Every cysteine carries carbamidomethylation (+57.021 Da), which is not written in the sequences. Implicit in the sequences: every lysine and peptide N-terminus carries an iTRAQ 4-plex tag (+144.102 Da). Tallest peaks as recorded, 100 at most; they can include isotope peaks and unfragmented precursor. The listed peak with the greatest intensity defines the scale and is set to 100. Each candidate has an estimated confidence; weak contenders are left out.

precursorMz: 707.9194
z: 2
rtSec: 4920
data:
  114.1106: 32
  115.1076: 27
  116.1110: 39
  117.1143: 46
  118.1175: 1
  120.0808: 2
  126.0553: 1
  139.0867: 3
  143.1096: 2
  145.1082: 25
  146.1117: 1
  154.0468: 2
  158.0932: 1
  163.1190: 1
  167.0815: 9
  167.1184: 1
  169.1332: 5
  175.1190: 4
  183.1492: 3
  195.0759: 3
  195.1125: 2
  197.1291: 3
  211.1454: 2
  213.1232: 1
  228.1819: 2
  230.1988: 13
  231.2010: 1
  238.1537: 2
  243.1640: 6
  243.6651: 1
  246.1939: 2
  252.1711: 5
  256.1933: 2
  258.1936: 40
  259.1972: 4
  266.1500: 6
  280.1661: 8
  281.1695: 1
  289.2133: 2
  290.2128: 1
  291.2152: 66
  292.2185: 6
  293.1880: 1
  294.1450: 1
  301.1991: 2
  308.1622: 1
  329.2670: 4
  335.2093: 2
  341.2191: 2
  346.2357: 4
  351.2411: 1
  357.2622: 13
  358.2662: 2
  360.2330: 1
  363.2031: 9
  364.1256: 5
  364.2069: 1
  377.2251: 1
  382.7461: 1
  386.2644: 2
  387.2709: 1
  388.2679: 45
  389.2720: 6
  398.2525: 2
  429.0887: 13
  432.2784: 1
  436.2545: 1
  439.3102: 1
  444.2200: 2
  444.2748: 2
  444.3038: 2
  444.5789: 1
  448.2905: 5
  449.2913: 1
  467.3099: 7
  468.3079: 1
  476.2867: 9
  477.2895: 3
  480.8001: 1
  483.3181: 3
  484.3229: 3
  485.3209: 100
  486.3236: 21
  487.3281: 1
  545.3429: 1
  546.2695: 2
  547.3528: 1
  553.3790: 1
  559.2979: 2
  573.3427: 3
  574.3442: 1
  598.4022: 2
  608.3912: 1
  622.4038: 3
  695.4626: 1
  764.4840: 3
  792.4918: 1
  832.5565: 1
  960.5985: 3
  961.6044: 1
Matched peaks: 114.11: reporter ion; 115.11: reporter ion; 116.11: reporter ion; 117.11: reporter ion; 118.12: reporter ion M+1; 145.11: tag ion; 146.11: tag ion M+1; 167.12: PP-28 internal; 169.13: VP-28 internal; 183.15: PL-28 internal; 195.11: PP internal; 197.13: VP internal; 211.15: PL internal; 230.20: a(1); 231.20: a(1) M+1; 258.19: b(1); 259.20: b(1) M+1; 291.22: y(1); 292.22: y(1) M+1; 329.27: a(2); 357.26: b(2); 358.27: b(2) M+1; 364.13: PVS[+79.9663] internal; 382.75: y(6)-98^2+; 388.27: y(2); 389.27: y(2) M+1; 432.28: y(7)-98^2+; 467.31: y(3)-18; 468.31: y(3)-18 M+1; 480.80: y(8)-98^2+; 485.32: y(3); 486.32: y(3) M+1; 487.33: y(3) M+2; 553.38: b(4); 598.40: y(4); 622.40: b(5)-98; 695.46: y(5); 764.48: y(6)-98; 960.60: y(8)-98; 961.60: y(8)-98 M+1
Match: LVPVS[+79.9663]PLPPK [99%]
Chemical formula: C59[13C]6H112N13[15N]2O17P
Precursor error: +0.2 ppm
Intensity explained: 77%
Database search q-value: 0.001
Order not shown by the fragments: P3-V4

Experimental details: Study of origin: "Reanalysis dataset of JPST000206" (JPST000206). This one is from Homo sapiens. Conditions of this sample: strain: HCT116; material: cells; extract: IMAC phosphopeptide enrichment; itraq mix: metastatic clone (116, 117) and non-metastatic parent clone (114, 115). Cleavage enzyme: trypsin. The instrument in this experiment was LTQ Orbitrap Velos.